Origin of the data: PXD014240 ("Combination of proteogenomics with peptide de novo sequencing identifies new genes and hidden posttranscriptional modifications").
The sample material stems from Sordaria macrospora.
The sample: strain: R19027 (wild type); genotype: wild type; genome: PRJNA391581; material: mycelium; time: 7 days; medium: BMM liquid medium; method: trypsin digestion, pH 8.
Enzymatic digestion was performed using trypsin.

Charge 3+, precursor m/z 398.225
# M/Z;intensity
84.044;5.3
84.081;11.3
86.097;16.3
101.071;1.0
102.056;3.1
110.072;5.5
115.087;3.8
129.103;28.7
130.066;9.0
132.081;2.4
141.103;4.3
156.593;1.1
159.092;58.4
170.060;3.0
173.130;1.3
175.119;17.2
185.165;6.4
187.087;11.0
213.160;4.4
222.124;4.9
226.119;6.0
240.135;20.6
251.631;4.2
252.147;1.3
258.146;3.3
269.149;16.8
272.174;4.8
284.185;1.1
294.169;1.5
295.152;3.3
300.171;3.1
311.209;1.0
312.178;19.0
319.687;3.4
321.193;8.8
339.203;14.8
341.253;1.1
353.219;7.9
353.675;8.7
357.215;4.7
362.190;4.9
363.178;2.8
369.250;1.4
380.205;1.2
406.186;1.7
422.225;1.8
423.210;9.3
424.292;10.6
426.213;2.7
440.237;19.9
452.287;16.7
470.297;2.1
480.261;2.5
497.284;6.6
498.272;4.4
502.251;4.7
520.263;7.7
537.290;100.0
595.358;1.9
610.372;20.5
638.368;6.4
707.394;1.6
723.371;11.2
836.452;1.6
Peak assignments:
| m/z | ion |
|---|---|
| 84.044 | immonium E-H2O |
| 84.081 | immonium K-NH3 |
| 86.097 | immonium L/I |
| 101.071 | immonium Q |
| 102.056 | a1 |
| 110.072 | immonium H |
| 156.593 | y2^2 |
| 159.092 | immonium W |
| 175.119 | y1 |
| 185.165 | internal VL-CO |
| 213.160 | internal VL |
| 226.119 | internal PQ |
| 240.135 | b2-H2O |
| 258.146 | b2 |
| 269.149 | y4^2 |
| 272.174 | internal LW-CO |
| 294.169 | y2-H2O |
| 295.152 | y2-NH3 |
| 300.171 | internal LW |
| 312.178 | y2 |
| 319.687 | b5-H2O^2 |
| 339.203 | b3-H2O |
| 341.253 | internal KVL |
| 353.675 | y5-NH3^2 |
| 357.215 | b3 |
| 362.190 | y5^2 |
| 363.178 | internal PQH |
| 422.225 | y3-H2O |
| 423.210 | y3-NH3 |
| 440.237 | y3 |
| 452.287 | b4-H2O |
| 470.297 | b4 |
| 520.263 | y4-NH3 |
| 537.290 | y4 |
| 638.368 | b5-H2O |
| 723.371 | y5 |
| 836.452 | y6 |
Best hit: EKVLWPQHR
Probability: 0.99
Alternatives: none
Intensity explained: 74%
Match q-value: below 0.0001
Protein: Fumarylacetoacetase (SMACR_03257, A0A8S9A425)
Location: 114-122